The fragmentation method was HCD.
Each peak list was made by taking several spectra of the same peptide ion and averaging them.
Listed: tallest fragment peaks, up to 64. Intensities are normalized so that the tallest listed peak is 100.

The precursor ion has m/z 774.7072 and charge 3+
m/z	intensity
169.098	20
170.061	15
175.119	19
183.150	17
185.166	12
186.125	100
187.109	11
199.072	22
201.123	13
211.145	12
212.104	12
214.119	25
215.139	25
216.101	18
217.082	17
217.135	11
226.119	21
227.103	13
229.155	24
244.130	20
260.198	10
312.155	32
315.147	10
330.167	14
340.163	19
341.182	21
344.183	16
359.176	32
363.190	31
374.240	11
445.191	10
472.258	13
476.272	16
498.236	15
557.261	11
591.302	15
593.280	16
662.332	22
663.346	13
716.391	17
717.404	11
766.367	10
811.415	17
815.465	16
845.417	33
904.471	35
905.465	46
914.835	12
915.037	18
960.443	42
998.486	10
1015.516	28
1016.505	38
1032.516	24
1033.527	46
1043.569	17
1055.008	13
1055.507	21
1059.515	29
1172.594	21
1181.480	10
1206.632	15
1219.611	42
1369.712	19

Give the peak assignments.
a2 186.125
b2 214.119
y2 260.198
y3 374.240
b5 557.261
y6 716.391
y6 M+1 717.404
y7 815.465
y9 1043.569
y17^2 1055.008
y17^2 M+1 1055.507
y10 1206.632
y11 1369.712

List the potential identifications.
- NVDDLMQHYYDIVDNLNLK - secure, 99%

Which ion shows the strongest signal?
Peak at m/z 186.125, assigned a2: the first 2 residues (NV), charge 1+, minus CO.